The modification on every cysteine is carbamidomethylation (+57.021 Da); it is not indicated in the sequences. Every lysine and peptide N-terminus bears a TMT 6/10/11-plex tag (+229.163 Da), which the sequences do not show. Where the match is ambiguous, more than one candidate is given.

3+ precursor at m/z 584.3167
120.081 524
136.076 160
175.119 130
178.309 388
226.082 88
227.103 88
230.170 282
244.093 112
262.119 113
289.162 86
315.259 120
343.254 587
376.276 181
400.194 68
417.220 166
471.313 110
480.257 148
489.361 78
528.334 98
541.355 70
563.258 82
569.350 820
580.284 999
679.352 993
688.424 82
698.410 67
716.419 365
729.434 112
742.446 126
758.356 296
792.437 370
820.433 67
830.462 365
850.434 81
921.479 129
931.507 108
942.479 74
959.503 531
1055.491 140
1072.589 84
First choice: IPEFNELVYQNR (secure)
Modifications: only the fixed ones; Molecular formula: C77[13C]4H124N19[15N]O23; Bonds covered: 10 of 11; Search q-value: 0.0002; Precursor neutral mass: 1749.928 Da; Residues the ladder does not order: P2-E3
Interpreted peaks: [(120.081, "imm F"), (136.076, "imm Y"), (175.119, "y1"), (226.082, "internal NE-H2O"), (227.103, "internal PE"), (230.170, "cleaved tag"), (244.093, "internal NE"), (262.119, "internal FN"), (289.162, "y2"), (315.259, "a1"), (343.254, "b1"), (400.194, "y3-NH3"), (417.220, "y3"), (541.355, "a3"), (563.258, "y4-NH3"), (569.350, "b3"), (580.284, "y4"), (679.352, "y5"), (688.424, "a4"), (698.410, "b4-H2O"), (716.419, "b4"), (792.437, "y6"), (830.462, "b5"), (921.479, "y7"), (931.507, "a6"), (942.479, "b6-NH3"), (959.503, "b6"), (1072.589, "b7")]

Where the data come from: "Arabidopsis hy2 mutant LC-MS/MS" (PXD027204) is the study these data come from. This sample is of Arabidopsis thaliana origin. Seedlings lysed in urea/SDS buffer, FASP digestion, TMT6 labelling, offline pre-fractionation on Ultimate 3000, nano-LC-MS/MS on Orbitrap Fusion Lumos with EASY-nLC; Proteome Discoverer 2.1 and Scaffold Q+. Digestion protease: trypsin. Precursors were fragmented using HCD; instrument: Orbitrap Fusion Lumos.